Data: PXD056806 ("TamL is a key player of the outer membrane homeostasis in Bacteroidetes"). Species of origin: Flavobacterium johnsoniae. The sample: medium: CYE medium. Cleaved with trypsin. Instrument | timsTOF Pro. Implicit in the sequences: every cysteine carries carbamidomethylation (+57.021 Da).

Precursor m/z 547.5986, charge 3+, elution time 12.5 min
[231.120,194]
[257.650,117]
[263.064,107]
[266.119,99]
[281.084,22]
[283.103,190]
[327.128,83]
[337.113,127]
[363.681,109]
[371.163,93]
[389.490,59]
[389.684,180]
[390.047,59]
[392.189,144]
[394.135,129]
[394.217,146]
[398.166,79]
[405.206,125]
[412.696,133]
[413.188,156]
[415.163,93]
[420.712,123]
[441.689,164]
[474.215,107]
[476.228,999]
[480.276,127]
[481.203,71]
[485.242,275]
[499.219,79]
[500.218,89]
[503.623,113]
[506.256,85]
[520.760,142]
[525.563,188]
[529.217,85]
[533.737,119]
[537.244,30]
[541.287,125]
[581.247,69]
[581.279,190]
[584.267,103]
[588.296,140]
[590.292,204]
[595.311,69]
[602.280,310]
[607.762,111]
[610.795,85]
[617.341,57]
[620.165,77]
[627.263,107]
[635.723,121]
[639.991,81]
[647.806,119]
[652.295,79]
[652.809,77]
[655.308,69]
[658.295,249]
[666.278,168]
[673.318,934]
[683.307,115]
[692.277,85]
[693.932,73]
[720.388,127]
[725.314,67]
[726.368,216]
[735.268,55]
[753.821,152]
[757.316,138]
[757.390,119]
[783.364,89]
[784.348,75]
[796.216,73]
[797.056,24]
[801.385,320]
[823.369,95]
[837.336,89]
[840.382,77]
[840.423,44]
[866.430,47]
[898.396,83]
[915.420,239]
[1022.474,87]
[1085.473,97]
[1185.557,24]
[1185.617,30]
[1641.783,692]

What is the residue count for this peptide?
13 residues.

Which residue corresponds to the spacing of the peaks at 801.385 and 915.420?
Gap 114.035: asparagine (N), residue mass 114.043.

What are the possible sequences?
  KHQFGQNQAYYEK (0.99)

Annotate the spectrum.
ion	m/z
b(6)(2+)	363.681
y(6)-H2O(2+)	392.189
b(3)	394.217
b(7)(2+)	420.712
b(8)-NH3(2+)	476.228
b(4)	541.287
b(5)-NH3	581.279
y(4)-H2O	584.267
y(4)	602.280
y(5)-H2O	655.308
y(5)	673.318
b(11)(2+)	683.307
b(6)	726.368
y(6)-H2O	783.364
y(6)-NH3	784.348
y(6)	801.385
b(7)-NH3	823.369
b(7)	840.423
y(7)-NH3	898.396
y(7)	915.420
b(9)-NH3	1022.474
b(10)-NH3	1185.557

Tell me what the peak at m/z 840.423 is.
m/z 840.423, ion b(7), the first 7 residues (KHQFGQN), charge 1+.

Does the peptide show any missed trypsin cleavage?
1 found, after K1.